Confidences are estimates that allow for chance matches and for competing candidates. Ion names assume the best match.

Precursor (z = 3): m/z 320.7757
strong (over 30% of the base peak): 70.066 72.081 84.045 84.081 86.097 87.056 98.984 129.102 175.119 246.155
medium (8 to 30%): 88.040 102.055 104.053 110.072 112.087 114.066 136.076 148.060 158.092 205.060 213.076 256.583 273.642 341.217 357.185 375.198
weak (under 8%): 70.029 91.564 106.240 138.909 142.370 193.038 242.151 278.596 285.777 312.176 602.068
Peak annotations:
175.119  y1
246.155  y2
375.198  y3
158.092  y1-NH3
357.185  y3-H2O
102.055  a1
84.045  E-H2O immonium
112.087  R-NH3 immonium
ID: Q[Deamidated]C[Carbamidomethyl]ES[Phospho]EAR, probability 99%
Error: -0.3 ppm
Backbone bonds with an ion: 3 of 6
Order taken from the database: Q1-S4

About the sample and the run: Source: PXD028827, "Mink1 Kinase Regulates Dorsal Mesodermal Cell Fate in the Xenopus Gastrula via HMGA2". Derived from Xenopus tropicalis. Recorded for this sample: material: whole embryo lysate, soluble fraction; genotype: mink1 crispant; treatment: Cas9 with mink1 sgRNA injection; time: stage 10. Measurements were performed with LTQ Orbitrap Elite as the instrument.